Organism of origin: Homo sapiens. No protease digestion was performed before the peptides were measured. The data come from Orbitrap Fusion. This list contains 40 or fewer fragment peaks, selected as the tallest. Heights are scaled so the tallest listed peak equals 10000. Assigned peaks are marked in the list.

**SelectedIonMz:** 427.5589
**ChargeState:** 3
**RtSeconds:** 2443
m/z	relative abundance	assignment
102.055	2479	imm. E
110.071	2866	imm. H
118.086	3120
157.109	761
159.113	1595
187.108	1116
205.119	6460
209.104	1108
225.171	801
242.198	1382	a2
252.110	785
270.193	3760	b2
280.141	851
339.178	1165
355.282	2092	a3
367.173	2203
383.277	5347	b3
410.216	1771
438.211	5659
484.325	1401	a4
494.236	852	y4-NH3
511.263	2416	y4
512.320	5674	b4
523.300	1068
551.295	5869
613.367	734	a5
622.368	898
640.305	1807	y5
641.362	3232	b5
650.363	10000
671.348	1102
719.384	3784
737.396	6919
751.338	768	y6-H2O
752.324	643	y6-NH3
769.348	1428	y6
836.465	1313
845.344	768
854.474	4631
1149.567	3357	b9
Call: RLLEEENHQL (99%)
Formula: C54H89N17O19
Monoisotopic mass: 1279.6521 Da
Mass error: +2.2 ppm
Bond coverage: 6 of 9
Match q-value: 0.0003
From protein: Huntingtin-associated protein 1 (HAP1, P54257)
Organism: Homo sapiens
Observed mass: 1279.655 Da